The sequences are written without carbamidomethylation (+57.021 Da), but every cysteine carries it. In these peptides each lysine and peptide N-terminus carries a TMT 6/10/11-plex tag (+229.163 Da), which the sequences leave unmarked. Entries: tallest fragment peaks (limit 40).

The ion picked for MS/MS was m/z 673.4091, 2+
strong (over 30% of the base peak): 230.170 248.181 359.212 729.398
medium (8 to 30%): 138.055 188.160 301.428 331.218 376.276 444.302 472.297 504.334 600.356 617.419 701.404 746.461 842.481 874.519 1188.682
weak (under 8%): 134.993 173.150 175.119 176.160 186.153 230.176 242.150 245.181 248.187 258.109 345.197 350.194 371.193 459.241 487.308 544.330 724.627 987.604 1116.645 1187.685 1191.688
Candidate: EIQEIQK
Reliability: low, 50%
Other contenders: ELQELQK (low, 50%)
Leucine and isoleucine cannot be told apart here.
Assigned peaks (first sequence):
ion	m/z
intact tag	230.170
internal IQ	242.150
internal QE	258.109
a1	331.218
b1	359.212
internal IQE	371.193
y1	376.276
a2	444.302
b2	472.297
y2-NH3	487.308
y2	504.334
b3	600.356
y3	617.419
a4	701.404
b4	729.398
y4	746.461
b5	842.481
y5	874.519
y6	987.604

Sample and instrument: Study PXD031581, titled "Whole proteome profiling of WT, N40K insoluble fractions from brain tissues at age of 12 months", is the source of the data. Organism of origin: Mus musculus. Sample details: run type: fraction series; material: hippocampus; time: 12 months of age; extract: RIPA-insoluble fraction (8 M urea, 2% SDS); tmt mix: wild type and N40K transgenic; fraction: 36. enzyme=trypsin. MS/MS on Q Exactive HF, fragmentation by HCD.